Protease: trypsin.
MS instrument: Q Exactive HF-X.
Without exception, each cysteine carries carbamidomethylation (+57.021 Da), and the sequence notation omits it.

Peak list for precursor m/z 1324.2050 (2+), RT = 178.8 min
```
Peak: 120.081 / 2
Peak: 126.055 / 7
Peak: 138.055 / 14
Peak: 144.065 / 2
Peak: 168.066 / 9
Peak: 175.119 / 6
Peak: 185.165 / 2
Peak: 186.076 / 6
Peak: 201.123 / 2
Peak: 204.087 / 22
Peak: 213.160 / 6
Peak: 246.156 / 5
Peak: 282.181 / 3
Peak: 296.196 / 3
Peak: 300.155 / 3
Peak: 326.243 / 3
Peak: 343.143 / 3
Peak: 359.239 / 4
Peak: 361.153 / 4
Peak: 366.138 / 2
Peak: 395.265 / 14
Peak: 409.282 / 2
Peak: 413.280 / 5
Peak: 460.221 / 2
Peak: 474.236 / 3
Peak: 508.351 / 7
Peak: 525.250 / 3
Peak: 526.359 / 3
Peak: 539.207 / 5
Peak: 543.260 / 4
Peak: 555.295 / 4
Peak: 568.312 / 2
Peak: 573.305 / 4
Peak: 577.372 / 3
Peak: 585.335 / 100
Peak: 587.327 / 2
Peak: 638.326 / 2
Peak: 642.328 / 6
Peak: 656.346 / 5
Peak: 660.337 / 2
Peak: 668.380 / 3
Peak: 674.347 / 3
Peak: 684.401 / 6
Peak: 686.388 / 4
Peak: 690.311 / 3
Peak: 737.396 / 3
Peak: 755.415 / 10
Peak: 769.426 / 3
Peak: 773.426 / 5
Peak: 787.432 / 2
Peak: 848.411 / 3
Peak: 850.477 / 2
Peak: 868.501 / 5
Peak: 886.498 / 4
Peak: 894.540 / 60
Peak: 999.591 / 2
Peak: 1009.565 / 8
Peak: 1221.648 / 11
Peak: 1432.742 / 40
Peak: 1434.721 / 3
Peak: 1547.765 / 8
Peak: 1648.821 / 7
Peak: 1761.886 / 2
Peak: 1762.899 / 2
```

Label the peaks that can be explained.
175.119 y1; 246.156 y2; 359.239 y3; 585.335 y5; 684.401 y6; 894.540 y8; 1009.565 y9; 1221.648 y11; 1432.742 y13; 1547.765 y14; 1648.821 y15; 1761.886 y16; 213.160 b2; 326.243 b3; 413.280 b4; 526.359 b5; 686.388 b6; 773.426 b7; 886.498 b8; 999.591 b9; 568.312 y5-17; 395.265 b4-18; 508.351 b5-18; 668.380 b6-18; 755.415 b7-18; 868.501 b8-18; 185.165 a2; 201.123 int LS; 343.143 int SIC-18; 361.153 int SIC; 474.236 int LSIC; 539.207 int PNPDD; 1762.899 y16 iso1

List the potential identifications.
1. VLLSICSLLTDPNPDDPLVPEIAR, probability 0.99

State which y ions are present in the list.
y1, y2, y3, y5, y6, y8, y9, y11, y13, y14, y15 and y16.

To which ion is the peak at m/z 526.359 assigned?
It is b5 at m/z 526.359: the first 5 residues (VLLSI), charge 1+.

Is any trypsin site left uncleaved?
It has none.